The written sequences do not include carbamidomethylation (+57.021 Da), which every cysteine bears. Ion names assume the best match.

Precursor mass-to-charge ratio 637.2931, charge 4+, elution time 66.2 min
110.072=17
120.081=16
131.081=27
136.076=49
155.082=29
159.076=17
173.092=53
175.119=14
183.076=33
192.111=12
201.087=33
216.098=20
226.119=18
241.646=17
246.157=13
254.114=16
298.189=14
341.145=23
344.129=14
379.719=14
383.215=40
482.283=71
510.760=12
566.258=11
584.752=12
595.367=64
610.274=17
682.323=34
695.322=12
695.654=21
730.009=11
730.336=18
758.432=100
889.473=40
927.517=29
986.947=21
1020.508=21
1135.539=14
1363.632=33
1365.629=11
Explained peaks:
y(1) +R: 175.119
y(2) +A: 246.157
y(3) +H: 383.215
y(3)^2: 192.111
y(4) +V: 482.283
y(4)^2: 241.646
y(5) +L: 595.367
y(5)^2: 298.189
y(6) +Y: 758.432
y(6)^2: 379.719
y(7) +M: 889.473
y(8) +M: 1020.508
y(8)^2: 510.760
y(9) +D: 1135.539
y(11) +PM: 1363.632
y(11)^2: 682.323
y(16)^2: 986.947
y(18)^3 +SQ: 730.009
b(2) +EA: 201.087
b(2)-18: 183.076
b(3)-18: 254.114
b(4)-18: 341.145
a(2): 173.092
internal AS-28: 131.081
internal AS: 159.076
internal SQ: 216.098
internal PMD: 344.129
imm(H): 110.072
imm(Y): 136.076
Likeliest peptide: EAASSQAQCHLPMDMMYLVHAR (confidence 99%)
Modifications: only the fixed ones
Molecular formula: C106H168N32O33S4
Calculated mass: 2545.1334 Da
Error: +3.9 ppm
Matched intensity: 81%
Protein: Nebulin-related-anchoring protein (Nrap, Q80XB4)
Organism: Mus musculus

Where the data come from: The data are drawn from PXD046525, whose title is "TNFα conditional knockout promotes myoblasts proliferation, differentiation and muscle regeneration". The origin of the sample is Mus musculus. Sample details: material: primary myoblasts; genotype: floxed control (Tnf flox); time: 2 days differentiation; extract: nuclear protein fraction. Protease: trypsin. Spectra were recorded on Orbitrap Exploris 480 using HCD fragmentation.